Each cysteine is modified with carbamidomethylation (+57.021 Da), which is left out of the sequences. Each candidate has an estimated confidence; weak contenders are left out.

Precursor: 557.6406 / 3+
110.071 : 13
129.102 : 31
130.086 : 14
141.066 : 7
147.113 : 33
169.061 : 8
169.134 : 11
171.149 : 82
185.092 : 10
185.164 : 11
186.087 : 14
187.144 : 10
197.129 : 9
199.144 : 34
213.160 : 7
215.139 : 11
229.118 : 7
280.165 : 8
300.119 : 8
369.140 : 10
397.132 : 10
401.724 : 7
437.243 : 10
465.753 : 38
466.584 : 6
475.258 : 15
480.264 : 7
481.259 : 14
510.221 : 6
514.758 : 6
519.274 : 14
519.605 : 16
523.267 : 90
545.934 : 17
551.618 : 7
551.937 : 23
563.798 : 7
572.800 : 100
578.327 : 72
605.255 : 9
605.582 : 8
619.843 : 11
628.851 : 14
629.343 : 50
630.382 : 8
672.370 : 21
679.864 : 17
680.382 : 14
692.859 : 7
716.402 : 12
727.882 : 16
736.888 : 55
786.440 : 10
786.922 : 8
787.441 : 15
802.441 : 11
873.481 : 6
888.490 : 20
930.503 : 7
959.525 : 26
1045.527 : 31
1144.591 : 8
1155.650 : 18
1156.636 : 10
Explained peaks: 147.113: y1 | 716.402: y6 | 787.441: y7 | 888.490: y8 | 959.525: y9 | 480.264: y9++ | 1155.650: y11 | 578.327: y11++ | 628.851: y12++ | 672.370: y13++ | 736.888: y14++ | 199.144: b2 | 129.102: y1-H2O | 130.086: y1-NH3 | 619.843: y12-H2O++ | 727.882: y14-H2O++ | 171.149: a2
Top candidate: VVESTPVATAGVRQEK - 0.99
Modifications: none
Molecular formula: C71H123N21O25
Monoisotopic mass: 1669.8999 Da
Mass error: +0.0 ppm
Cleavages seen: 9 of 15
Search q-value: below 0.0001

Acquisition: enzyme=trypsin. Measured on Orbitrap Exploris 480 (HCD).